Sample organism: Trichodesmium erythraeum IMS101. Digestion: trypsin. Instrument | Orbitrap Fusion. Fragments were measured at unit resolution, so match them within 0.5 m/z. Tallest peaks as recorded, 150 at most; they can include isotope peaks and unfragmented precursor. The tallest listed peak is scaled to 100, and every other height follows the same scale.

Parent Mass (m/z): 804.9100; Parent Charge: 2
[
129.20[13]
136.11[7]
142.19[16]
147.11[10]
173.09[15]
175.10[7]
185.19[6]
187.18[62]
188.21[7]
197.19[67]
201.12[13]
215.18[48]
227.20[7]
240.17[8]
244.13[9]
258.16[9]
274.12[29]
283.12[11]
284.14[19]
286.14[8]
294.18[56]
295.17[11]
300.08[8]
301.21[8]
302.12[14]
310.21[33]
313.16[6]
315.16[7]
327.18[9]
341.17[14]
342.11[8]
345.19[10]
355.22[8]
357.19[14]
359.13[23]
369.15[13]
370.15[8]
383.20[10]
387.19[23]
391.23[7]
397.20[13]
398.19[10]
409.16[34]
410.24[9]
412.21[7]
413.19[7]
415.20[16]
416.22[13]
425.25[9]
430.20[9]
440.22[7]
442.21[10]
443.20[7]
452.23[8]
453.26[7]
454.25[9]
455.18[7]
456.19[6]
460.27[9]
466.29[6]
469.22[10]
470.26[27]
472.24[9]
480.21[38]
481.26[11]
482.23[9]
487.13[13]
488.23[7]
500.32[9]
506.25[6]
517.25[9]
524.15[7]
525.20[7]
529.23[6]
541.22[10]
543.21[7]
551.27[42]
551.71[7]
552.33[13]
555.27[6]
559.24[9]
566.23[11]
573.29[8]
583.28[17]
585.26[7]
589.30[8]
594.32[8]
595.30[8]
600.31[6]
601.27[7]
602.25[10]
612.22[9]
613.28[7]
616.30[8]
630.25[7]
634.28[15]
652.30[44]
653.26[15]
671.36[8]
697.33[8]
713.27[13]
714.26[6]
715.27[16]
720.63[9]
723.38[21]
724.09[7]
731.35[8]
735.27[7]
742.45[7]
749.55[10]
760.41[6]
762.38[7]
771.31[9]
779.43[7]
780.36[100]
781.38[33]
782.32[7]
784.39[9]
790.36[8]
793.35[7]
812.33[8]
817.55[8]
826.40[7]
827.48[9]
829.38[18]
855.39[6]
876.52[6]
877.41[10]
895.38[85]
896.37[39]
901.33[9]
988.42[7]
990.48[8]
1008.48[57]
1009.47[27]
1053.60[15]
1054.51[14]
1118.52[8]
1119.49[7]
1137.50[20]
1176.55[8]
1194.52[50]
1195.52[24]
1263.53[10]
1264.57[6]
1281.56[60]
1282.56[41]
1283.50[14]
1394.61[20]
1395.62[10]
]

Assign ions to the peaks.
ion	m/z
y1 +K	147.11
y2 +F	294.18
y3 +D	409.16
y4 +A	480.21
y5 +A	551.27
y6 +T	652.30
y7 +A	723.38
y8 +G	780.36
y9 +D	895.38
y10 +L	1008.48
y11 +E	1137.50
y12 +G	1194.52
y13 +S	1281.56
y14 +L	1394.61
b2 +IT	215.18
b4 +LS	415.20
b5 +G	472.24
b6 +E	601.27
b8 +LD	829.38
y6-H2O	634.28
y8-H2O	762.38
y9-H2O	877.41
y10-H2O	990.48
y12-H2O	1176.55
y13-H2O	1263.53
b2-H2O	197.19
b3-H2O	310.21
b4-H2O	397.20
b5-H2O	454.25
b6-H2O	583.28
a2	187.18
a4	387.19
a6	573.29
y3 isotope	410.24
y4 isotope	481.26
y6 isotope	653.26
y8 isotope	781.38
y9 isotope	896.37
y10 isotope	1009.47
y12 isotope	1195.52
y13 isotope	1282.56
y14 isotope	1395.62

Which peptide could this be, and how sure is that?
{"ITLSGELDGATAADFK": "99%"}

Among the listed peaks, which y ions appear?
y1, y2, y3, y4, y5, y6, y7, y8, y9, y10, y11, y12, y13 and y14.

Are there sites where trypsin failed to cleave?
No.